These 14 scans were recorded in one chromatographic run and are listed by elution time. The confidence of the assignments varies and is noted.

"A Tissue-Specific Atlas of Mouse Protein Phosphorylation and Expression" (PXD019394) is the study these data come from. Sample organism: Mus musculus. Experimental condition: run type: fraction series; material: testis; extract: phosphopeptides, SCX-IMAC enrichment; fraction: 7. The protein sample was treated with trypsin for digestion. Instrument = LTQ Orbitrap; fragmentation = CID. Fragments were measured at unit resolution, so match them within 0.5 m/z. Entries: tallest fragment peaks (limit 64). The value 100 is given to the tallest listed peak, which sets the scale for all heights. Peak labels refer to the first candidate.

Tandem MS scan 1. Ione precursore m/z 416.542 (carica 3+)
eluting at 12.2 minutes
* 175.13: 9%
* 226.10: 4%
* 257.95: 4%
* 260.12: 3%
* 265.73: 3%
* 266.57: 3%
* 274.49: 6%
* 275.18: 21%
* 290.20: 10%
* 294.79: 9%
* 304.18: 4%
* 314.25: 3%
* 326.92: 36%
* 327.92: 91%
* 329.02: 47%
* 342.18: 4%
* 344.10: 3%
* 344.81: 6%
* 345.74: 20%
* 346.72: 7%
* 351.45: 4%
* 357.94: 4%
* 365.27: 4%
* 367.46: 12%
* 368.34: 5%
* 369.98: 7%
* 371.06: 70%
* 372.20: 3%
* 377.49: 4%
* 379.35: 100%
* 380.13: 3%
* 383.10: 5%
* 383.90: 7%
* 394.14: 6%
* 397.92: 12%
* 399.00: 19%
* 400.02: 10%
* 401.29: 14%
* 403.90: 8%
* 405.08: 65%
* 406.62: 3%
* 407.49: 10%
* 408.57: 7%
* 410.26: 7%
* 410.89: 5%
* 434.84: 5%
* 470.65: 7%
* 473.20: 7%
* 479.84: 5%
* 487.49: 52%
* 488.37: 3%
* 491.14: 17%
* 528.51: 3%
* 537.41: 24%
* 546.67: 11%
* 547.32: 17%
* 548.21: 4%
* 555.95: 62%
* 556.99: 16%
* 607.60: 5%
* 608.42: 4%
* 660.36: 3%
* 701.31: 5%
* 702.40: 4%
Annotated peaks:
175.13: y1
275.18: b2
290.20: y2
294.79: b5 2+
371.06: y9 3+
379.35: y6 2+
401.29: y3-H2O
473.20: b4-H2O
487.49: y8 2+
491.14: b4
537.41: b9 2+
547.32: y4
548.21: y4 isotope
555.95: y9 2+
660.36: y5
701.31: b6
Possible identities:
* HHSEPLKEDR | 99%
Elemental formula: C52H82N18O18 | Explained intensity: 45% | Protein: Folliculin-interacting protein 1 (Fnip1, Q68FD7) | Residues: 779-788

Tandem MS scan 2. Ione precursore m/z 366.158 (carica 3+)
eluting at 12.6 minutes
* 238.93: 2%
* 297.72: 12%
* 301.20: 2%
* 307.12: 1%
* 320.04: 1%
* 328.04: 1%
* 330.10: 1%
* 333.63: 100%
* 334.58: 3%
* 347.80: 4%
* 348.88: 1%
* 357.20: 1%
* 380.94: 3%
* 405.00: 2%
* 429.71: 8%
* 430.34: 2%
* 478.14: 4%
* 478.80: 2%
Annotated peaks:
297.72: y5 2+
333.63: prec-H3PO4 3+
380.94: y7-H3PO4 2+
405.00: b4-H3PO4
429.71: y7 2+
Possible identities:
* AS[Phospho]PS[Phospho]PPPKR | 90%
Elemental formula: C41H71N13O18P2 | Explained intensity: 83% | Protein: Serine/arginine repetitive matrix protein 1 (Srrm1, Q52KI8) | Residues: 644-652

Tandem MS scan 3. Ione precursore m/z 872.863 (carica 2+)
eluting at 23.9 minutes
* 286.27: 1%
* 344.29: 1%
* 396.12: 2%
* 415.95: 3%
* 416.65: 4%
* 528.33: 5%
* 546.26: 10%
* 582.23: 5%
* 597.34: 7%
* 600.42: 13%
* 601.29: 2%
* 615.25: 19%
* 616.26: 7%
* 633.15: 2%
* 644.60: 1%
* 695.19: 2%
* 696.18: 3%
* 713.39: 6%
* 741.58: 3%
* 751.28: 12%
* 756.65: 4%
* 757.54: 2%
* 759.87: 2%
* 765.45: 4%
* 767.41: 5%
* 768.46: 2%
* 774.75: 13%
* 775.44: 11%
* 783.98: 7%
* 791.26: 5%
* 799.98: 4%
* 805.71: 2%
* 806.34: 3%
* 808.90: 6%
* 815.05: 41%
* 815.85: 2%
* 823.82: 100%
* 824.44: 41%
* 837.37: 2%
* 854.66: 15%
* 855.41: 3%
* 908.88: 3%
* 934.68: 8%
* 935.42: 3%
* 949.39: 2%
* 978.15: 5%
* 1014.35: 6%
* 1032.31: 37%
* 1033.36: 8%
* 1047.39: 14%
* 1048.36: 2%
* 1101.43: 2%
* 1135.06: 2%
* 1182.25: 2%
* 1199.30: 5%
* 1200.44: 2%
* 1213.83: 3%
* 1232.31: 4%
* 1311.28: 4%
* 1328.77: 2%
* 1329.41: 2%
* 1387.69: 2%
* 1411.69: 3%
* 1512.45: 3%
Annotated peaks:
344.29: b3
528.33: b5-H2O
546.26: b5
582.23: y6-H2O
600.42: y6
601.29: y6 isotope
615.25: b6-H3PO4
695.19: b6-H2O
696.18: b6-NH3
713.39: b6
751.28: b15-H3PO4 2+
759.87: y15-H3PO4 2+
765.45: y14 2+
767.41: y7
768.46: y7 isotope
808.90: y15 2+
823.82: prec-H3PO4 2+
837.37: y9-H3PO4
934.68: y10-H3PO4
935.42: y9
1014.35: y10-H2O
1032.31: y10
1033.36: y10 isotope
1047.39: b10-H3PO4
1048.36: b10-H3PO4 isotope
1101.43: y11-H3PO4
1328.77: b13-H3PO4
1329.41: b12
Possible identities:
* KSQSDS[Phospho]PPAS[Phospho]PSPTAK | 95%
Elemental formula: C66H111N19O32P2 | Explained intensity: 56% | Protein: Protein phosphatase 1, regulatory subunit 12B (Ppp1r12b, A0A571BGD8) | Residues: 16-31

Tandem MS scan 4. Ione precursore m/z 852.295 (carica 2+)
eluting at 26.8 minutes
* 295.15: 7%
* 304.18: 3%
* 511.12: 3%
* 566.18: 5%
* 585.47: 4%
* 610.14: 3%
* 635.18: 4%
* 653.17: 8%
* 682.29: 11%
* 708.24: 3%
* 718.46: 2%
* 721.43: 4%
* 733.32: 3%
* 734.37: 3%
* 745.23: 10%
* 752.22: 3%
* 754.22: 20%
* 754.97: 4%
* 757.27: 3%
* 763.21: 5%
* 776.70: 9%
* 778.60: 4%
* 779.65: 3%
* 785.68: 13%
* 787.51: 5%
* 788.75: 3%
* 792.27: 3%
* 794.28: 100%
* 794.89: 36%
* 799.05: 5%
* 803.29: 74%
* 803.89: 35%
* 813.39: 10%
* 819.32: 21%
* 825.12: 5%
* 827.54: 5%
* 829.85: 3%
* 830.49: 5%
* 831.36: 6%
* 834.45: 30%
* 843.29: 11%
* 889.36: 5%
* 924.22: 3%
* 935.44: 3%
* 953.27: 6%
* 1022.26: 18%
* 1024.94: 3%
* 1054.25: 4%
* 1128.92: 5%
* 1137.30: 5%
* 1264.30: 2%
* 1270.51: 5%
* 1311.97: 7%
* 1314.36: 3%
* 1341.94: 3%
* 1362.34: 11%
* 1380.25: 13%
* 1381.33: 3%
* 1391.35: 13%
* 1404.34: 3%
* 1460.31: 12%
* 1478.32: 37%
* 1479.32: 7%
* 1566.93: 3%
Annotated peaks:
295.15: b3-H2O
304.18: y2
566.18: y4
635.18: y5-H3PO4
653.17: y10 2+
682.29: b6
733.32: y5
752.22: b7-NH3
803.29: prec-H3PO4 2+
843.29: prec-H2O 2+
924.22: y8-H3PO4
935.44: y7
953.27: b9-H2O
1022.26: y8
1137.30: y9
1380.25: y12-H3PO4
1381.33: y12-H3PO4 isotope
1391.35: y11
1460.31: y12-H2O
1478.32: y12
1479.32: y12 isotope
Possible identities:
* KPSSS[Phospho]DSSDS[Phospho]DFER | 30%
* KPS[Phospho]SSDSSDS[Phospho]DFER | 25%
* KPSS[Phospho]SDSSDS[Phospho]DFER | 20%
* KPSSS[Phospho]DSS[Phospho]DSDFER | 10%
The doubt is over which residue is modified.
Protein: DNA topoisomerase 2-alpha (Top2a, Q01320) | Residues: 1463-1476

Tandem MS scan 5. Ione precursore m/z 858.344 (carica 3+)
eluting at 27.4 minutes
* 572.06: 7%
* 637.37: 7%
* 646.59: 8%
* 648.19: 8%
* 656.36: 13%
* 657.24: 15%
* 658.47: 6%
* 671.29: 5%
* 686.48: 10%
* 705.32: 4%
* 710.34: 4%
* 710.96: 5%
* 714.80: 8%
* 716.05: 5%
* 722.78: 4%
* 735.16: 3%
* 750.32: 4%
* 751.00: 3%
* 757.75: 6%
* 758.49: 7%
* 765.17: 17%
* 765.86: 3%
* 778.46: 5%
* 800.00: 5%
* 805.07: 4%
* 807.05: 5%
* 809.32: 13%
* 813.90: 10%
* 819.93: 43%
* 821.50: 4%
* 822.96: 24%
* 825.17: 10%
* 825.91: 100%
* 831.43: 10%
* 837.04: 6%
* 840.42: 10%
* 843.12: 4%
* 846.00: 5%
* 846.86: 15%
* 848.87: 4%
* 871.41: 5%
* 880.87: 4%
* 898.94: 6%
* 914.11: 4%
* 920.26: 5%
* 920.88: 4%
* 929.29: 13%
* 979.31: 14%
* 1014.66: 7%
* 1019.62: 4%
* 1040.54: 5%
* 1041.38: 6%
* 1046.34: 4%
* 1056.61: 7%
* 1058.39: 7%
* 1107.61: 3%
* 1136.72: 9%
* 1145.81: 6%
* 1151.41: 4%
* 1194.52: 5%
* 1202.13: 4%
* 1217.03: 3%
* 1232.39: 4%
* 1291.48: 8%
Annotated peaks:
646.59: y13 2+
648.19: y6
657.24: a6
705.32: b14-H3PO4 2+
813.90: y16-H2O 2+
822.96: y16 2+
825.91: prec-H3PO4 3+
929.29: b8
979.31: y9
1107.61: b22-H3PO4 2+
1136.72: y21 2+
1291.48: y13
Possible identities:
* VSDS[Phospho]ESEDPQKGPASDSEAEDASR | 40%
* VSDSES[Phospho]EDPQKGPASDSEAEDASR | 25%
* VS[Phospho]DSESEDPQKGPASDSEAEDASR | 25%
The doubt is over which residue is modified.
Protein: Protein IWS1 homolog (Iws1, Q8C1D8) | Residues: 247-270

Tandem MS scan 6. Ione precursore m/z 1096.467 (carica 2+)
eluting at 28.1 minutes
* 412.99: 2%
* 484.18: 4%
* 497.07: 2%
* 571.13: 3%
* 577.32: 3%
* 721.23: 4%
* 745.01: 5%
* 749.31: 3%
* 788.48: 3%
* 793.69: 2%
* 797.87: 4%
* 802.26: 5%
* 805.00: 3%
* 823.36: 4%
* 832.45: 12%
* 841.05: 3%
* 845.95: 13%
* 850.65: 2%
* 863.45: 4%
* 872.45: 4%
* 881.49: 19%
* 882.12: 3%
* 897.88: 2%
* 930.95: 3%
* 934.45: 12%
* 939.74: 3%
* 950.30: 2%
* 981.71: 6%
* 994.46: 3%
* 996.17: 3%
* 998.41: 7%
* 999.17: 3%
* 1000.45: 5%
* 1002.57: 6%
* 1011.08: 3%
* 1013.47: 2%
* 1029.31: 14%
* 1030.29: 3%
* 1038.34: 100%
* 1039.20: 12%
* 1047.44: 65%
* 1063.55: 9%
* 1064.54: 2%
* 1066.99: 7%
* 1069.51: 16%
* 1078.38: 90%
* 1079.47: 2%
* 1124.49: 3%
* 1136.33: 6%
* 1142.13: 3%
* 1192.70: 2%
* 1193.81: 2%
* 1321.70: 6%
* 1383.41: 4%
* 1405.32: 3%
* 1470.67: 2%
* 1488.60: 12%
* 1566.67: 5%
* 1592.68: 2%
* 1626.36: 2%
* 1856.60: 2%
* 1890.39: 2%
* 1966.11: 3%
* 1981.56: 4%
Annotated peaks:
484.18: b5-H2O
571.13: b6-H2O
745.01: y13 2+
788.48: y7-H2O
802.26: y14 2+
832.45: y16-H3PO4 2+
845.95: y15 2+
863.45: y8
881.49: y16 2+ or b17-H3PO4 2+
930.95: y17 2+
934.45: y9
1000.45: b9
1047.44: prec-H3PO4 2+
1063.55: y10
1064.54: y10 isotope
1192.70: y11
1321.70: y12
1470.67: y13-H2O
1488.60: y13
1592.68: y15-H3PO4
Possible identities:
* ETTVASDS[Phospho]EEEAGKEESSVK | 98%
Elemental formula: C84H139N22O44P | Explained intensity: 34% | Protein: Protein IWS1 homolog (Iws1, Q8C1D8) | Residues: 379-398

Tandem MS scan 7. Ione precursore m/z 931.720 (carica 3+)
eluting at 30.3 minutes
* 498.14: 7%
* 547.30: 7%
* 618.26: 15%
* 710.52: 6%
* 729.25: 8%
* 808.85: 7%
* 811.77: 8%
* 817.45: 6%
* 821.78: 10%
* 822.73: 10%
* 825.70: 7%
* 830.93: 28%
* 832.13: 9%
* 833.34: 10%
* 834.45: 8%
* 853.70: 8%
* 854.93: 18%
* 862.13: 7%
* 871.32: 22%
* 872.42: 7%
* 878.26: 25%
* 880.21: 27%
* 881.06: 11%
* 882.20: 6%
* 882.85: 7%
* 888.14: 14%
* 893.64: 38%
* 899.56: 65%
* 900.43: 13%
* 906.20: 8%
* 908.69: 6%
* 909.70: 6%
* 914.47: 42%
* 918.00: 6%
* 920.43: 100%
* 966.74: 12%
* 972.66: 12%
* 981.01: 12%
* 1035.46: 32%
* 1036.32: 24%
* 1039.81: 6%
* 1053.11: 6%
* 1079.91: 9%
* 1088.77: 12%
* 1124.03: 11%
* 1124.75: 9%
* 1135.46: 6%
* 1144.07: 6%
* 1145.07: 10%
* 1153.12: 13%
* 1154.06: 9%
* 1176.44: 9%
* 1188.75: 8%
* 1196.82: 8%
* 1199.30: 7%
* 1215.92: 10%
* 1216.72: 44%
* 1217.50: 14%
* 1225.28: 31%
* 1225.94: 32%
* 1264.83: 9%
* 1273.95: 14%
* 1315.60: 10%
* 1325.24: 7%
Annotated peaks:
547.30: y5
618.26: y6
710.52: y13 2+
825.70: y15 2+
833.34: y8
854.93: y24 3+
880.21: b17 2+
882.85: y16 2+
914.47: b18-H2O 2+
966.74: y17 2+
981.01: b19 2+
1035.46: y10
1036.32: y10 isotope
1039.81: b21-H3PO4 2+
1088.77: b21 2+
1124.03: b22 2+
1153.12: y21 2+
1196.82: y22 2+
1216.72: b24 2+
1225.28: y23 2+
1273.95: b25 2+
1325.24: y25 2+
Possible identities:
* SGSLGSSNGDS[Phospho]DTEREVSDSQAGQNTK | 60%
* SGSLGSS[Phospho]NGDSDTEREVSDSQAGQNTK | 25%
* SGSLGS[Phospho]SNGDSDTEREVSDSQAGQNTK | 5%
The doubt is over which residue is modified.
Protein: HIRA-interacting protein 3 (Hirip3, Q8BLH7) | Residues: 379-405

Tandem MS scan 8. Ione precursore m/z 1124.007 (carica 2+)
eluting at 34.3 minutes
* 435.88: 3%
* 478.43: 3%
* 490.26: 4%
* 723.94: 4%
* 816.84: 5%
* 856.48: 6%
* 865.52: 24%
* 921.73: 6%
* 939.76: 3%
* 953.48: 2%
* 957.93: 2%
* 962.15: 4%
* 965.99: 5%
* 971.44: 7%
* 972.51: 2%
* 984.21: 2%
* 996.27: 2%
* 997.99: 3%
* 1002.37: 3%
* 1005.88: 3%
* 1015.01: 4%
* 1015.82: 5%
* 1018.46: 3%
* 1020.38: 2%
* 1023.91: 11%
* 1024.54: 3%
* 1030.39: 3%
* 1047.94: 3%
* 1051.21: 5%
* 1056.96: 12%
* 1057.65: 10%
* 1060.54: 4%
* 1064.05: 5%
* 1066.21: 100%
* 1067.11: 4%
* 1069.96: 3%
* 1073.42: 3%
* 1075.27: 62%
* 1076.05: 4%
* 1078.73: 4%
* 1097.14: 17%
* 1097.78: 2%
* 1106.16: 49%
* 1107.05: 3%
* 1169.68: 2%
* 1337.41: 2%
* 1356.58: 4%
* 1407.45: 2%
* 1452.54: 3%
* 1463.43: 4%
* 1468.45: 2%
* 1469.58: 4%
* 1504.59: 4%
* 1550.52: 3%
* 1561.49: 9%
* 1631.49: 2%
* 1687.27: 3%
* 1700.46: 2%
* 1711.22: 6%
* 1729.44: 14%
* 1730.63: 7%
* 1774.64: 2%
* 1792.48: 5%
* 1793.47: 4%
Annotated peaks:
865.52: y16 2+
1002.37: y9-H3PO4
1018.46: y20-H3PO4 2+
1023.91: y19 2+
1075.27: prec-H3PO4 2+
1407.45: b14
1463.43: y14-H3PO4
1504.59: y13
1561.49: y14
1729.44: y16
1730.63: y16 isotope
1792.48: b18-H3PO4
1793.47: b18-H3PO4 isotope
Possible identities:
* LSSTEPAGSTESEMTKSS[Phospho]PLK | 70%
* LSSTEPAGSTESEMTKS[Phospho]SPLK | 15%
* LSSTEPAGSTESEMT[Phospho]KSSPLK | 10%
The doubt is over which residue is modified.
Protein: Anillin (Anln, Q8K298) | Residues: 496-516

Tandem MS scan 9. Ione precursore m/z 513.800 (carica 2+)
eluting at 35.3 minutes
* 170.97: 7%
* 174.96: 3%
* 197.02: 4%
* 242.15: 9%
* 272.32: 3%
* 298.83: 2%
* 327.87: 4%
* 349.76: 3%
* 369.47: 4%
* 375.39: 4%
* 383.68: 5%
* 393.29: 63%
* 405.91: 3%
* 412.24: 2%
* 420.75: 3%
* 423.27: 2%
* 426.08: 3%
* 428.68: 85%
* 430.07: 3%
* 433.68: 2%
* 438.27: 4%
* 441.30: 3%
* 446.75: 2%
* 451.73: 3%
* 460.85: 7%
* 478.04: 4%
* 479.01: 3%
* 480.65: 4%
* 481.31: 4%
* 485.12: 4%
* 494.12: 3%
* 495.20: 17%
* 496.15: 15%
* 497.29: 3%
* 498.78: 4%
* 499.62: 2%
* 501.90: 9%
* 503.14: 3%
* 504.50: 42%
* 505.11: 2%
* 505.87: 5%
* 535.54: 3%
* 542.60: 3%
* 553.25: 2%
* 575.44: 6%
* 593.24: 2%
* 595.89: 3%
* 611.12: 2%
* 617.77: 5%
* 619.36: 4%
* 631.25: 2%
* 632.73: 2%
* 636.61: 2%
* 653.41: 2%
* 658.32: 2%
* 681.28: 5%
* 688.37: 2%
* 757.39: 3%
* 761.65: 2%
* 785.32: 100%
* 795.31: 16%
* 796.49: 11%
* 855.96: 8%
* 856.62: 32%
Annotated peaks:
170.97: b2
242.15: b3
375.39: y3
393.29: y7 2+
428.68: y8 2+
504.50: prec-H2O 2+
553.25: b6
575.44: y5
688.37: y6
785.32: y7
856.62: y8
Possible identities:
* AVAPLTVEAR | 99%
Elemental formula: C45H79N13O14 | Explained intensity: 61% | Protein: Serine/threonine-protein kinase WNK3 (Wnk3, Q80XP9) | Residues: 29-38

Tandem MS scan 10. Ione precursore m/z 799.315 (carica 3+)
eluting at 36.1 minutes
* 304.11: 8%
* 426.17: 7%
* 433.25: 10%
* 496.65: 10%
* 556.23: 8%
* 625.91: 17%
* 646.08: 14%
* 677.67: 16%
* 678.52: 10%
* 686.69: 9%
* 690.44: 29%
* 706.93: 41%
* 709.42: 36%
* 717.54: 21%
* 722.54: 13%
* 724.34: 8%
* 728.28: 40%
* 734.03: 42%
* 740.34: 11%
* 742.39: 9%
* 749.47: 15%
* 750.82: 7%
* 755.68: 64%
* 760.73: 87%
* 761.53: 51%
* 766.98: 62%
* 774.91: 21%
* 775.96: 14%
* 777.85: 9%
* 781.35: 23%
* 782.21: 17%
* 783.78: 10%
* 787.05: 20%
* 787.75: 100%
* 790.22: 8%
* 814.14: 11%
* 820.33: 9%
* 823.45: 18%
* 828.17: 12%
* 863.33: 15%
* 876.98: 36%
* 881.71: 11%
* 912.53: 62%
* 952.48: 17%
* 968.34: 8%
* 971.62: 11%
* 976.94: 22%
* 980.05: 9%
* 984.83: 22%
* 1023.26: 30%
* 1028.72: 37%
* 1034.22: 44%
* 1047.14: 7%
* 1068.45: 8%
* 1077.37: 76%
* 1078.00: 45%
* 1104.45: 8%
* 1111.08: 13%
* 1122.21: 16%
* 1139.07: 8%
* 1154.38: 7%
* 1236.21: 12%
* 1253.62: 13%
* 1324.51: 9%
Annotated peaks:
304.11: y2
426.17: b5-H2O
433.25: y3
690.44: y10-H2O 2+
706.93: y11-H3PO4 2+
740.34: b8-NH3
755.68: y11 2+
766.98: prec-H3PO4 3+
820.33: y12 2+
863.33: y14-H3PO4 2+
876.98: y13 2+
912.53: y14 2+
976.94: y15 2+
1028.72: y17-H3PO4 2+
1034.22: y16 2+
1047.14: b18 2+
1068.45: y17-H2O 2+
1077.37: y17 2+
Possible identities:
* GGQSNEALELEEKES[Phospho]S[Phospho]DEER | 99%
Elemental formula: C88H144N26O48P2 | Explained intensity: 38% | Protein: Small integral membrane protein 24 (Smim24, Q0VG18) | Residues: 95-114

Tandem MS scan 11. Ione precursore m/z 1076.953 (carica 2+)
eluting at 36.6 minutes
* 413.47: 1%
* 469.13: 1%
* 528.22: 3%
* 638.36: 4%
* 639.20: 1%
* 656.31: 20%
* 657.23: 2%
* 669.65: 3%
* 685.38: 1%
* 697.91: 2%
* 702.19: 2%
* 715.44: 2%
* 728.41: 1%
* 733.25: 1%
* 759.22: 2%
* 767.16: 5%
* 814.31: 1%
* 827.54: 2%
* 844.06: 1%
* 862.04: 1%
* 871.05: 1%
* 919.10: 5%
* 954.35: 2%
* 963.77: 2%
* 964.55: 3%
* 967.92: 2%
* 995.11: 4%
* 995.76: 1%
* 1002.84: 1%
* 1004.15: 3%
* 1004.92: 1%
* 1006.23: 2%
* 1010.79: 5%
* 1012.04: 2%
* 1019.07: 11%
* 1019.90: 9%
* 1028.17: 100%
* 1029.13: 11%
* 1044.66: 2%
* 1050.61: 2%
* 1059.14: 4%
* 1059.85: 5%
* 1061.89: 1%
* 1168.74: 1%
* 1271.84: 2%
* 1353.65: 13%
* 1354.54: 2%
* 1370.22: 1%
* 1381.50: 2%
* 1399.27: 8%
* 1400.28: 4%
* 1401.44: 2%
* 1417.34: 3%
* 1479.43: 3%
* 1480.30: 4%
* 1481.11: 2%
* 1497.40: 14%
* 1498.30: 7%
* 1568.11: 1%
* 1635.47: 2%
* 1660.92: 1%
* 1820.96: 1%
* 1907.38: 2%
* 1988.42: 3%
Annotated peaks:
638.36: y6-H2O
656.31: y6
702.19: b7-H3PO4
759.22: b8-H3PO4
767.16: y7-NH3
919.10: y17-H3PO4 2+
967.92: y17 2+
1004.15: b18 2+
1028.17: prec-H3PO4 2+
1353.65: y12
1354.54: y12 isotope
1399.27: b13-H3PO4
1400.28: b13-H3PO4 isotope
1479.43: b13-H2O
1480.30: b13-NH3
1481.11: b13-NH3 isotope
1497.40: b13
1498.30: b13 isotope
Possible identities:
* MSNS[Phospho]QGDGEHFVQPPSEVK | 95%
Elemental formula: C87H134N25O35PS | Explained intensity: 64% | Protein: Cilia- and flagella-associated protein 36 (Cfap36, Q8C6E0) | Residues: 198-216

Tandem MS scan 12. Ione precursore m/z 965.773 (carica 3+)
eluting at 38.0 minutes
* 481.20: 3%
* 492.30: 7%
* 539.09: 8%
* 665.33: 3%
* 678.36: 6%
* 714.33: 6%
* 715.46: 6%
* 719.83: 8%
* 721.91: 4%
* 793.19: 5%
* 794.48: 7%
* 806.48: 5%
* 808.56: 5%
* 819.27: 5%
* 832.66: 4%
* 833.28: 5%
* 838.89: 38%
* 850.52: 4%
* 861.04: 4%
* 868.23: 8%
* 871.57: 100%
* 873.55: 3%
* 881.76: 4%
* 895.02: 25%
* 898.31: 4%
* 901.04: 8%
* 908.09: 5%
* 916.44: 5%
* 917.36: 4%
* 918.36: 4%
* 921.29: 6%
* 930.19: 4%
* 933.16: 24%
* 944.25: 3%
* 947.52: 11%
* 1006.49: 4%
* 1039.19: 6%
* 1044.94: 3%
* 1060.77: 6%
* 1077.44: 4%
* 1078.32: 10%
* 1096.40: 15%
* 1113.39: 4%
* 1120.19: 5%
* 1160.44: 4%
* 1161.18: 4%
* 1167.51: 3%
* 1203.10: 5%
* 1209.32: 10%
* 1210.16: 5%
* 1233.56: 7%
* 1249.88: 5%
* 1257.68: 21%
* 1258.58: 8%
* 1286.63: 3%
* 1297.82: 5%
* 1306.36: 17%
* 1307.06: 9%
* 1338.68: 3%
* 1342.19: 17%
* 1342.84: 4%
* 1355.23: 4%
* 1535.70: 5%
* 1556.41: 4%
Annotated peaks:
492.30: y4
539.09: y9 2+
719.83: y12-H3PO4 2+
721.91: b14-H3PO4 2+
838.89: y22-H3PO4 3+ or y21 3+
861.04: b16-H3PO4 2+
871.57: y22 3+
895.02: y23 3+
947.52: y16-H3PO4 2+
1077.44: y9
1096.40: y18 2+ or b20-H3PO4 2+
1209.32: y21-H3PO4 2+ or y20 2+
1257.68: y11-H3PO4 or y22-H3PO4 2+
1306.36: y22 2+
1342.19: y23 2+
Possible identities:
* VLAPPPEEAQKAKT[Phospho]PT[Phospho]PEPFDSETR | 95%
Elemental formula: C121H193N31O47P2 | Explained intensity: 52% | Protein: Nuclear receptor-binding protein 2 (Nrbp2, Q91V36) | Residues: 394-418

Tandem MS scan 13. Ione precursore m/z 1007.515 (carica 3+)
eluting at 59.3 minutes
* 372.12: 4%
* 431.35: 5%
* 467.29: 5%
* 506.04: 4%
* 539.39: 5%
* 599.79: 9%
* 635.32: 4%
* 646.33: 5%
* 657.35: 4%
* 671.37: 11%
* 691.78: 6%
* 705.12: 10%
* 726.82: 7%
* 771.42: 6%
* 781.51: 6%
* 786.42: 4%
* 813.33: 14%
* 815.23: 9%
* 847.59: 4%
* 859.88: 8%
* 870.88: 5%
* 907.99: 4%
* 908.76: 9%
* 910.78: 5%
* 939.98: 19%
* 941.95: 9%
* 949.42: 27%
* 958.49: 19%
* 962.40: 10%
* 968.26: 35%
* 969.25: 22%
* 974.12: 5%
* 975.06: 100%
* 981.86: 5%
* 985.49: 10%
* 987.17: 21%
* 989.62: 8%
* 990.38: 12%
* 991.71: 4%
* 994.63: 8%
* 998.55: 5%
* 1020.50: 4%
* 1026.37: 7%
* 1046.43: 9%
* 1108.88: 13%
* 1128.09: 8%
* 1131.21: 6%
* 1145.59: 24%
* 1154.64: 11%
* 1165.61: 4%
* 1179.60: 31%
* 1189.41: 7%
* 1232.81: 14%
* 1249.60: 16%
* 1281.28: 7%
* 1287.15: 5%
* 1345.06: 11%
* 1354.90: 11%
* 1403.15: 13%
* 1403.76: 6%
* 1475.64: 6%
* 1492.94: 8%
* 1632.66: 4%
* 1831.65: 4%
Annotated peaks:
771.42: b17-H3PO4 2+
815.23: y15-H2O 2+
859.88: y16 2+ or y24 3+
907.99: b19-H3PO4 2+
975.06: prec-H3PO4 3+
989.62: y18-H2O 2+
994.63: y9-NH3
998.55: y18 2+
1046.43: y19-H2O 2+
1108.88: y10
1249.60: b25-NH3 2+ or b25-H2O 2+
1345.06: y25-H2O 2+ or y25-NH3 2+
1403.15: y26 2+
1475.64: y28 2+
Possible identities:
* ASGVEVALPSNPT[Phospho]APAPLC[Carbamidomethyl]PHGPTLLFVK | 30%
* ASGVEVALPS[Phospho]NPTAPAPLC[Carbamidomethyl]PHGPTLLFVK | 25%
* AS[Phospho]GVEVALPSNPTAPAPLC[Carbamidomethyl]PHGPTLLFVK | 10%
The doubt is over which residue is modified.

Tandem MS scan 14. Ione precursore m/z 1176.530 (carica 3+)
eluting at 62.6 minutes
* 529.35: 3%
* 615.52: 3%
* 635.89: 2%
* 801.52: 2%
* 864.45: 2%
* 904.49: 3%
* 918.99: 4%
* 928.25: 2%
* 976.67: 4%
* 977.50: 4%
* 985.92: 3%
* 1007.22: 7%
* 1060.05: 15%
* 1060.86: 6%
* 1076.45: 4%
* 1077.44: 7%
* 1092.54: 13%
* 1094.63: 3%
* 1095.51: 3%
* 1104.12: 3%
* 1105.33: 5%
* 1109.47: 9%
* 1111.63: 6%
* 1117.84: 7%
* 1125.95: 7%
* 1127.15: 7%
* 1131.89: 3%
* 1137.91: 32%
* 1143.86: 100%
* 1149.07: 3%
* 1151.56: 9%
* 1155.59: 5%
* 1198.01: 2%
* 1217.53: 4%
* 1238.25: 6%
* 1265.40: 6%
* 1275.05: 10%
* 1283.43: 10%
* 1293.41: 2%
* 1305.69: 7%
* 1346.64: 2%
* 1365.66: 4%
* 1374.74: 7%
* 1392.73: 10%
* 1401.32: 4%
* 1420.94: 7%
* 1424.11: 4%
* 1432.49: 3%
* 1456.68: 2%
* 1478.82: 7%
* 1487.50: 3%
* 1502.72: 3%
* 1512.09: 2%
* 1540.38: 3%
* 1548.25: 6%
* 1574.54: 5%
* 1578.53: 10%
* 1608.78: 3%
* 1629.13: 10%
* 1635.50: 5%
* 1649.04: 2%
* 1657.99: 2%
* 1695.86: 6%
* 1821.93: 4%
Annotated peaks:
801.52: y7
918.99: b16-H3PO4 2+
976.67: b17-H3PO4 2+
1060.05: b18-H2O 2+
1076.45: b9-H2O
1077.44: b9-NH3
1092.54: y10
1109.47: b19-H2O 2+
1143.86: prec-H3PO4 3+
1198.01: b22-H3PO4 2+
1217.53: y22 2+
1275.05: y23 2+
1478.82: y14
1578.53: b28 2+
1608.78: y29-H3PO4 2+
1629.13: b29 2+
1657.99: y29 2+
Possible identities:
* RGS[Phospho]WDSLPDT[Phospho]SSTDRLDSVSIGSFLDTVTPR | 15%
* RGS[Phospho]WDSLPDTSS[Phospho]TDRLDSVSIGSFLDTVTPR | 15%
* RGS[Phospho]WDSLPDTS[Phospho]STDRLDSVSIGSFLDTVTPR | 15%
* RGS[Phospho]WDS[Phospho]LPDTSSTDRLDSVSIGSFLDTVTPR | 15%
The doubt is over which residue is modified.